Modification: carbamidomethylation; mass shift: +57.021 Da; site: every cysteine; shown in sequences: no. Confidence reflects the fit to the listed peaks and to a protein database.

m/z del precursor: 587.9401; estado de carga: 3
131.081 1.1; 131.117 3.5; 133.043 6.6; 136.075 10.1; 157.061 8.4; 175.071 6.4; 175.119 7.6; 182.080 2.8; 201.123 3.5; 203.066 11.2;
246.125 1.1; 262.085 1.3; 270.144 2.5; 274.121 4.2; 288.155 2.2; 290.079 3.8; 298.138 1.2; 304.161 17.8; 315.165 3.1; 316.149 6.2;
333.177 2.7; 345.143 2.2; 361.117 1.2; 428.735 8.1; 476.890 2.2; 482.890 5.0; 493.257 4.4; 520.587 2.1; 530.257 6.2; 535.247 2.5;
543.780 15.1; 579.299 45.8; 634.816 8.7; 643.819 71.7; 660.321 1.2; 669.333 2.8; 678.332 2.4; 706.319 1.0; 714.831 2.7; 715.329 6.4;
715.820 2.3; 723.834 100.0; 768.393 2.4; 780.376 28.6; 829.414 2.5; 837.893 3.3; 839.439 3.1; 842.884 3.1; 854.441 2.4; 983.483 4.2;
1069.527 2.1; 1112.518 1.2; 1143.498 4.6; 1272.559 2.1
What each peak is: [(133.043, "immonium C(cam)"), (175.071, "a2"), (175.119, "y1"), (203.066, "b2"), (246.125, "LC-CO internal"), (262.085, "CE-CO internal"), (274.121, "LC internal"), (288.155, "a3"), (290.079, "CE internal"), (298.138, "b3-H2O"), (304.161, "y2"), (316.149, "b3"), (361.117, "CEA internal"), (428.735, "y7++"), (482.890, "y12+++"), (493.257, "y8++"), (520.587, "y13+++"), (530.257, "y4"), (543.780, "y9++"), (579.299, "y10++"), (634.816, "y11-H2O++"), (643.819, "y11++"), (669.333, "y5-NH3"), (714.831, "y12-H2O++"), (723.834, "y12++"), (768.393, "y6-NH3"), (780.376, "y13++"), (837.893, "y14++"), (839.439, "y7-NH3"), (1069.527, "y9-NH3")]
Proposed sequence: SDLCEATEAVRPEER
Estimated probability: 0.99
Chemical formula: C70H116N22O29S | Calculated mass: 1760.7999 Da | Share of listed intensity explained: 83% | Cleavages seen: 11 of 14 | Protein match: ADAMTS-like protein 2 (Adamtsl2, Q7TSK7) | Measured neutral mass: 1760.798 Da | Peptide ends: one end was not made by the enzyme

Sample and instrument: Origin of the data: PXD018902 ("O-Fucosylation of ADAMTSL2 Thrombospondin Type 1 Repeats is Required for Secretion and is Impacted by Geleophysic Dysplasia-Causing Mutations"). This one is from Mus musculus. Sample conditions: strain: HEK293T (expression host); material: purified recombinant ADAMTSL2-Myc-6xHis protein. The digest was prepared with chymotrypsin. Instrument used: Q Exactive. Fragmentation used: HCD.